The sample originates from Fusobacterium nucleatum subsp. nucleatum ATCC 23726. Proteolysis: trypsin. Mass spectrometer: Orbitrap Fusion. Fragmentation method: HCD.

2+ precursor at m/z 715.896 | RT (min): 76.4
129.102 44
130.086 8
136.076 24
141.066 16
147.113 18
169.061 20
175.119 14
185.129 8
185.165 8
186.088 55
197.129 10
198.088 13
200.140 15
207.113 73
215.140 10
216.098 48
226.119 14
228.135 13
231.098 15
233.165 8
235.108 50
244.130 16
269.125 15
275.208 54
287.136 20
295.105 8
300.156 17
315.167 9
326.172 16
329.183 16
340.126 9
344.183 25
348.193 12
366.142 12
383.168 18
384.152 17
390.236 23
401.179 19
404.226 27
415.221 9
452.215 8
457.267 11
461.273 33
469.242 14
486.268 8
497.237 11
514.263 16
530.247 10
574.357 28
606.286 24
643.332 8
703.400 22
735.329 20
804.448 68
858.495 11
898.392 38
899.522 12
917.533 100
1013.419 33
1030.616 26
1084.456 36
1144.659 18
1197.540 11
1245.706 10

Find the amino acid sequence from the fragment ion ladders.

Precursor (2+) at m/z 715.896: neutral mass 1429.777 Da.

y-ion ladder, read starting at the C-terminus, from H2O plus a proton (19.018):
y1 147.113: +128.095 = K
y2 275.208: +128.095 = K
y3 390.236: +115.028 = D
y4 461.273: +71.037 = A
y5 574.357: +113.084 = L/I
y6 703.400: +129.043 = E
y7 804.448: +101.048 = T
y8 917.533: +113.085 = L/I
y9 1030.616: +113.083 = L/I
y10 1144.659: +114.043 = N
y11 1245.706: +101.047 = T
Step from the last y ion to MH+: 185.08 = a gap that may be A + N, or G + Q (this step gives no order)

With a proton (1.007) as the starting point, the b ladder from the N-terminus reads:
b2 186.088: +185.081 = a gap that may be A + N, or G + Q (this step gives no order)
b3 287.136: +101.048 = T
b4 401.179: +114.043 = N
b5 514.263: +113.084 = L/I

What the steps support is (185.081 Da)TNLLTELADKK; they leave the rest open. L stands for leucine or isoleucine, which have the same mass.

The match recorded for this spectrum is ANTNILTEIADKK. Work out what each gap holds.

- AN: calculated 185.080, observed 185.081
Whole peptide: calculated 1429.778 Da, measured 1429.777.

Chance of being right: 0.99
What each peak is: 129.102 -> y1-H2O, 130.086 -> y1-NH3, 147.113 -> y1, 169.061 -> b2-NH3, 185.129 -> internal IA, 186.088 -> b2, 197.129 -> internal LT-H2O, 198.088 -> internal NT-H2O, 200.140 -> internal NI-CO, 215.140 -> internal LT, 216.098 -> internal NT, 228.135 -> internal NI, 231.098 -> internal TE, 244.130 -> internal DK, 269.125 -> b3-H2O, 275.208 -> y2, 287.136 -> b3, 300.156 -> internal IAD, 315.167 -> internal ADK, 326.172 -> internal LTE-H2O, 329.183 -> internal TNI, 344.183 -> internal LTE, 383.168 -> b4-H2O, 384.152 -> b4-NH3, 390.236 -> y3, 401.179 -> b4, 415.221 -> internal TEIA, 457.267 -> internal ILTE, 461.273 -> y4, 486.268 -> a5, 497.237 -> b5-NH3, 514.263 -> b5, 574.357 -> y5, 703.400 -> y6, 804.448 -> y7, 899.522 -> y8-H2O, 917.533 -> y8, 1030.616 -> y9, 1144.659 -> y10, 1245.706 -> y11